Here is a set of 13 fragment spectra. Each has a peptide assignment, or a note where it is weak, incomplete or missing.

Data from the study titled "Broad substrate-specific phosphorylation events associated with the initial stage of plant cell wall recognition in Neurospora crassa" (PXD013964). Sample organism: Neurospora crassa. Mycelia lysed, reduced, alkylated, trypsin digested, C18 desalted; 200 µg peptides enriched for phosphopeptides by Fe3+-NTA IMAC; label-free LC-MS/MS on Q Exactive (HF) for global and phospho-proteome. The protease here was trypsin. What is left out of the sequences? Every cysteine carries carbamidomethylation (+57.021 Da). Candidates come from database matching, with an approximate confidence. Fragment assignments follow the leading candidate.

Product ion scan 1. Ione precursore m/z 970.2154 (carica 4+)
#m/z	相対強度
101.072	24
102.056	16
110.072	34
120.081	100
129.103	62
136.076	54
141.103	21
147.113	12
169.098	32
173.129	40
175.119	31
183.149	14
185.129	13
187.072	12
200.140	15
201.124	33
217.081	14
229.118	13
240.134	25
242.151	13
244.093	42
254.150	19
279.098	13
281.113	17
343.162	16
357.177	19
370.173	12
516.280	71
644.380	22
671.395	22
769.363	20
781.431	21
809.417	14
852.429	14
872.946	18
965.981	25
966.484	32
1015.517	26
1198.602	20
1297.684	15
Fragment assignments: 120.081 is imm(F) | 516.280 is y5 | 129.103 is y1-H2O | 136.076 is imm(Y) | 244.093 is int(QD) | 110.072 is imm(H) | 201.124 is int(DI-CO) | 966.484 is y19(2+) M+1 | 1015.517 is y20(2+) | 965.981 is y19(2+) | 101.072 is imm(Q) | 644.380 is y6 | 671.395 is b6-H3PO4 | 781.431 is y7 | 1198.602 is y11 | 769.363 is b6 | 357.177 is int(DIQ) | 872.946 is y17(2+) | 102.056 is imm(E) | 343.162 is int(QDV) | 1297.684 is y12 | 217.081 is int(SE) | 279.098 is int(YD) | 242.151 is int(IQ) | 229.118 is int(DI) | 187.072 is int(GE) | 147.113 is y1 | 370.173 is int(PSGQ)
First choice: KIS[+79.9663]FNVSEQYDIQDVVGEGAYGVVCSAVHKPSGQK at M+2, 80%

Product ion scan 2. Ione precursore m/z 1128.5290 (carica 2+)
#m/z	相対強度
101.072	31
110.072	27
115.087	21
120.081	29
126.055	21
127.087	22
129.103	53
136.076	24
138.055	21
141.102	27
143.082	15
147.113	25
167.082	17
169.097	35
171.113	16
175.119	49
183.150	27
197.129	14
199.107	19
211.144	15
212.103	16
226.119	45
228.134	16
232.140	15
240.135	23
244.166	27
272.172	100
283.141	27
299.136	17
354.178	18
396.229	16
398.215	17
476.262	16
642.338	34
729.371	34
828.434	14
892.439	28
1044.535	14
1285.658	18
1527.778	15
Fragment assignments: 272.172 is y2 | 175.119 is y1 | 729.371 is y7-H3PO4 | 642.338 is y6-H3PO4 | 101.072 is imm(Q) | 120.081 is imm(F) | 115.087 is a2 | 1285.658 is y12-H3PO4 | 398.215 is y4-H3PO4 | 1527.778 is y14-H3PO4 | 143.082 is b2 | 828.434 is y8-H3PO4
First choice: AAGGSTSVLETVQEVSPFGS[+79.9663]PR, 90%

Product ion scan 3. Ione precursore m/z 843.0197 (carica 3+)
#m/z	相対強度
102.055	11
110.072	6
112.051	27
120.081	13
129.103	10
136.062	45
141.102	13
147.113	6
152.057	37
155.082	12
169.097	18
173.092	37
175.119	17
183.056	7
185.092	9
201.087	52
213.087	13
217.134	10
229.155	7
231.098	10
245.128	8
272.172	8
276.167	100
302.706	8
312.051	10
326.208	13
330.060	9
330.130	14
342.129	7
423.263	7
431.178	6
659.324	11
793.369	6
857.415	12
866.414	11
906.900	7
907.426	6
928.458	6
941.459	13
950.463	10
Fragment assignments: 276.167 is y2 | 201.087 is b2 | 173.092 is a2 | 175.119 is y1 | 330.130 is b3 | 120.081 is imm(F) | 102.055 is imm(E) | 659.324 is y12-H3PO4(2+) | 431.178 is b4
First choice: AEETPAPFTS[+79.9663]PSETRSS[+79.9663]TVDTR at M+1, 15% / AEETPAPFTS[+79.9663]PS[+79.9663]ETRSSTVDTR at M+1, 15% / AEETPAPFTS[+79.9663]PSETRS[+79.9663]STVDTR at M+1, 15% / AEETPAPFTS[+79.9663]PSETRSST[+79.9663]VDTR at M+1, 15%
The fragments leave the site open.

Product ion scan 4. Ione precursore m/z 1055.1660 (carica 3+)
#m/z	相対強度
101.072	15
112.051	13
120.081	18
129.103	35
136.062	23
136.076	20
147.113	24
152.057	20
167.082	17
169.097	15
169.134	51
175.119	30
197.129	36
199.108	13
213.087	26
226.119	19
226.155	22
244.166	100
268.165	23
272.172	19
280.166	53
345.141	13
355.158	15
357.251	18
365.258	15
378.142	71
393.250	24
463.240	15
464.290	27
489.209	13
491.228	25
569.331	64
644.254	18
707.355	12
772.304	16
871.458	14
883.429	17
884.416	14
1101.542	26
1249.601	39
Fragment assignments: 244.166 is y2 | 378.142 is b3 | 569.331 is y5 | 280.166 is b3-H3PO4 | 169.134 is int(PV-CO) | 197.129 is int(PV) | 129.103 is y1-H2O | 464.290 is b5-H3PO4 | 1101.542 is y10 | 213.087 is int(PD) | 491.228 is b4 | 393.250 is b4-H3PO4 | 147.113 is y1 | 268.165 is int(PVA) | 226.155 is y2-H2O | 226.119 is int(QP) | 644.254 is int(PSNETD) | 357.251 is y3 | 167.082 is b2-H3PO4 | 101.072 is imm(Q) | 871.458 is y8 | 345.141 is int(NET) | 199.108 is int(TP)
First choice: S[+79.9663]PLIASTPSNETDQPVASSVTENSTPDLPK at M+1, 85%

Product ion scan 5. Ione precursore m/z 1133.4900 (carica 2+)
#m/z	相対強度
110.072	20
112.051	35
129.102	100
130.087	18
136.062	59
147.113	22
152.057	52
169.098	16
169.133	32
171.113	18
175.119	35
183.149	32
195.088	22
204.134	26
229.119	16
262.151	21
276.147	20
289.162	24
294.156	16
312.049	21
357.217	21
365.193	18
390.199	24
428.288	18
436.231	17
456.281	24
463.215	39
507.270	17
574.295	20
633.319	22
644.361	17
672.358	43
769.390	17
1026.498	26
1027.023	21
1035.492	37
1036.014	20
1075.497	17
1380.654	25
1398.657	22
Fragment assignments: 129.102 is y1-H2O | 463.215 is y5 | 1035.492 is b12-H3PO4 | 204.134 is y2 | 195.088 is b2 | 147.113 is y1 | 633.319 is y7 | 110.072 is imm(H) | 276.147 is b3-H2O | 365.193 is b4 | 130.087 is y1-NH3 | 436.231 is b5 | 507.270 is b6 | 294.156 is b3
First choice: HGVAAASSSS[+79.9663]PTAASAAEAVSGDGK, 35% / HGVAAASSS[+79.9663]SPTAASAAEAVSGDGK, 15% / HGVAAASSSSPTAAS[+79.9663]AAEAVSGDGK, 15% / HGVAAAS[+79.9663]SSSPTAASAAEAVSGDGK, 10%
The fragments leave the site open.

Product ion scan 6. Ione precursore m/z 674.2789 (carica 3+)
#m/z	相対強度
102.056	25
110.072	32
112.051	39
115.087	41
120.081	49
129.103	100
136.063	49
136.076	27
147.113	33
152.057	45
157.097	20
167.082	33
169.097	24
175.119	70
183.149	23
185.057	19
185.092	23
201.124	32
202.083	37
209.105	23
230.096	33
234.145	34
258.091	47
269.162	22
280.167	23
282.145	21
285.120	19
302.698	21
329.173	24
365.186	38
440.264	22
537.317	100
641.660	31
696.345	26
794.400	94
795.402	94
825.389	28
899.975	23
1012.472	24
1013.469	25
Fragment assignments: 129.103 is y1-H2O | 365.186 is y3 | 202.083 is b2 | 234.145 is y2 | 147.113 is y1 | 825.389 is y7 | 696.345 is y6 | 102.056 is imm(E) | 285.120 is b3-H3PO4 | 185.057 is b2-NH3
First choice: SNT[+79.9663]PPSPGS[+79.9663]PLEMSIMSK at M+1, 45% / SNT[+79.9663]PPS[+79.9663]PGSPLEMSIMSK at M+1, 30% / SNTPPS[+79.9663]PGS[+79.9663]PLEMSIMSK at M+1, 15%
The fragments leave the site open.

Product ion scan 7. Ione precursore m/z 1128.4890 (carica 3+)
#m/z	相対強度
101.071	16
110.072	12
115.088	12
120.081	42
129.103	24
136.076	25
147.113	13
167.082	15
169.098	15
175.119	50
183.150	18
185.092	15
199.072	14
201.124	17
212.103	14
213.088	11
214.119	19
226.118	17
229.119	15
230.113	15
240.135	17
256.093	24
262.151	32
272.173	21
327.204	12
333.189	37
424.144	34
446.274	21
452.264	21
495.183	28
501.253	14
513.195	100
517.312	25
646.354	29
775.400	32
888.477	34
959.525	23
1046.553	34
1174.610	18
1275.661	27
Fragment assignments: 513.195 is b6-H3PO4 | 175.119 is y1 | 120.081 is imm(F) | 333.189 is y3 | 1046.553 is y10 | 888.477 is y8 | 775.400 is y7 | 262.151 is y2 | 646.354 is y6 | 1275.661 is y12 | 517.312 is y5 | 256.093 is b3-H3PO4 | 959.525 is y9 | 446.274 is y4 | 1174.610 is y11 | 201.124 is int(VT) | 226.118 is int(GAP) | 101.071 is imm(Q) | 229.119 is int(DL) | 169.098 is int(AP) | 185.092 is int(PS) | 230.113 is int(TQ) | 167.082 is int(PS-H2O) | 212.103 is int(TQ-H2O)
First choice: EGS[+79.9663]EGAPSMGSSFSDLDDASVTQSALEEALASR at M+2, 25% / EGSEGAPSMGSSFSDLDDAS[+79.9663]VTQSALEEALASR at M+2, 20% / EGSEGAPSMGS[+79.9663]SFSDLDDASVTQSALEEALASR at M+2, 10% / EGSEGAPSMGSS[+79.9663]FSDLDDASVTQSALEEALASR at M+2, 10%
The fragments leave the site open.

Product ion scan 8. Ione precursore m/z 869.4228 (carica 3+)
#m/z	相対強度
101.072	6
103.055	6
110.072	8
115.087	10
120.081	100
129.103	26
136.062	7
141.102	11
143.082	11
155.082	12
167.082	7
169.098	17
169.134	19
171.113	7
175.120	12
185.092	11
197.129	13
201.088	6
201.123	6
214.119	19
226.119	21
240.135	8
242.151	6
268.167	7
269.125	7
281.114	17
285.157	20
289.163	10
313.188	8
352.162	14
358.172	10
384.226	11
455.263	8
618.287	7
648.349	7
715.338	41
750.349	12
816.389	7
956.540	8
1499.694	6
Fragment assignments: 129.103 is y1-H2O | 185.092 is b2-H2O | 816.389 is y14(2+) | 101.072 is imm(Q)
First choice: TTRASAAAASSSEAQQEEDRVLAEK, 10% / NILNNAAGETAGVTQDVAS[+79.9663]DPTLPR at M+2, 10% / NILNNAAGETAGVTQDVASDPT[+79.9663]LPR at M+2, 5%

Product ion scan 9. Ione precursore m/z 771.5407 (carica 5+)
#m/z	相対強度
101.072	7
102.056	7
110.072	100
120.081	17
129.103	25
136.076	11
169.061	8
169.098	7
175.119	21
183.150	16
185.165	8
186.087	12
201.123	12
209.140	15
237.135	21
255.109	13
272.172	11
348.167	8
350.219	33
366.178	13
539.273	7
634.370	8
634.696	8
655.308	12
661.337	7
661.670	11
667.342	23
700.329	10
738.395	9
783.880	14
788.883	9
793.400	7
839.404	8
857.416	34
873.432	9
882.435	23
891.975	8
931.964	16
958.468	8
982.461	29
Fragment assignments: 110.072 is imm(H) | 857.416 is y7 | 175.119 is y1 | 366.178 is b3 | 201.123 is a2 | 136.076 is imm(Y) | 788.883 is y14(2+) | 958.468 is y8 | 839.404 is y7-H2O | 348.167 is b3-H2O | 102.056 is imm(E)
First choice: DIHGSSPIDHTDVEHS[+79.9663]PIDSGPPSAEHTPTTYGYR at M+1, 25% / DIHGSS[+79.9663]PIDHTDVEHSPIDSGPPSAEHTPTTYGYR at M+1, 25%
The fragments leave the site open.

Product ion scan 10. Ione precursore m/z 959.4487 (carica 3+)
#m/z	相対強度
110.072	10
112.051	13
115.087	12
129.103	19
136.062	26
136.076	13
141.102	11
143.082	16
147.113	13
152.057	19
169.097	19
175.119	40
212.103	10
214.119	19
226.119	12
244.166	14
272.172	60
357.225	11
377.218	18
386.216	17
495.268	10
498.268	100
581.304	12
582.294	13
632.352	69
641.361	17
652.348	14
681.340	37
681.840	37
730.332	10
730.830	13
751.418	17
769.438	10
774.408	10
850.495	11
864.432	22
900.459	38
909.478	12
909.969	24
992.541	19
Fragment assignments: 498.268 is y4 | 175.119 is y1 | 992.541 is y10-H3PO4 | 214.119 is int(AAA) | 751.418 is y7-H3PO4 | 652.348 is y6-H3PO4 | 581.304 is y5-H3PO4 | 226.119 is int(GPA) | 850.495 is y8-H3PO4 | 212.103 is int(GGP)
First choice: SN[+0.9840]GEPPVTPTKGGPAT[+79.9663]AAAAAVVAT[+79.9663]PPER at M+1, 60% / S[+79.9663]NGEPPVTPTKGGPATAAAAAVVAT[+79.9663]PPER at M+2, 10% / SNGEPPVT[+79.9663]PTKGGPATAAAAAVVAT[+79.9663]PPER at M+2, 5%

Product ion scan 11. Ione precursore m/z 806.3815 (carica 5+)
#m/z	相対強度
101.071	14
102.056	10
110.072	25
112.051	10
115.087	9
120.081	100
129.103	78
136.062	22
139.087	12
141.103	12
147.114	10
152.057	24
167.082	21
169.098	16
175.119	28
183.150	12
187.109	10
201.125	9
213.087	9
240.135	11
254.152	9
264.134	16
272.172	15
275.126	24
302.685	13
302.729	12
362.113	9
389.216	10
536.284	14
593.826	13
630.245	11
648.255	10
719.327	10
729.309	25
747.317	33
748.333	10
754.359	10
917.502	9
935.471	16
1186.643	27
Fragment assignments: 747.317 is b7 | 175.119 is y1 | 1186.643 is y11 | 110.072 is imm(H) | 729.309 is b7-H2O | 275.126 is b2 | 935.471 is y18(2+) | 101.071 is imm(Q) | 593.826 is y11(2+) | 630.245 is b6-H2O | 719.327 is a7 | 102.056 is imm(E) | 648.255 is b6 | 917.502 is y8 | 362.113 is int(PPS[+79.9663])
First choice: HHNDGSVPPS[+79.9663]PPDTPSLKVDGPEGSQQPTAATKEELAR at M+1, 40% / HHNDGSVPPSPPDT[+79.9663]PSLKVDGPEGSQQPTAATKEELAR at M+1, 15%
The fragments leave the site open.

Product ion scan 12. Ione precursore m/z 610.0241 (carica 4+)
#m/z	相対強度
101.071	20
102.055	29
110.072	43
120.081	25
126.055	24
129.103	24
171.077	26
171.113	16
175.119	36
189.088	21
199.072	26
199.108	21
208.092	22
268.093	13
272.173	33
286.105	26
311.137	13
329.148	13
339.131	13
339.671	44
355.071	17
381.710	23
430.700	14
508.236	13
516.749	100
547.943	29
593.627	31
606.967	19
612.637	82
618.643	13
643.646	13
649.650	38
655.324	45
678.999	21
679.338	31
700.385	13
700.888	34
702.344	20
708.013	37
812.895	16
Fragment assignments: 516.749 is y9(2+) | 339.671 is y5(2+) | 110.072 is imm(H) | 175.119 is y1 | 102.055 is a1 | 199.072 is b2-H2O | 286.105 is b3-H2O | 189.088 is a2 | 702.344 is b14-H3PO4(2+) | 101.071 is imm(Q) | 508.236 is y9-NH3(2+)
First choice: ESSAQGHSSRPIS[+79.9663]PAADREMSR at M+1, 25% / ES[+79.9663]SAQGHSSRPISPAADREMSR at M+1, 10% / ESSAQGHSS[+79.9663]RPISPAADREMSR at M+1, 5% / ESSAQGHS[+79.9663]SRPISPAADREMSR at M+1, 5%
The fragments leave the site open.

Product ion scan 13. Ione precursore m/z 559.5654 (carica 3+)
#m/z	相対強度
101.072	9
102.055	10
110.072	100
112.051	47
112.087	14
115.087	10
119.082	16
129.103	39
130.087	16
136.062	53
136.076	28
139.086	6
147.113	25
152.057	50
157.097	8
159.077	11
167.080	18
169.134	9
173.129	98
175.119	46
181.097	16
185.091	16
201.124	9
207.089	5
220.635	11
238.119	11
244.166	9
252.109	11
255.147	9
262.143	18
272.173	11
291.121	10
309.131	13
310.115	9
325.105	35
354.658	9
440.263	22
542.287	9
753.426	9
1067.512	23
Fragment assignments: no ion series assigned
First choice: no peptide assigned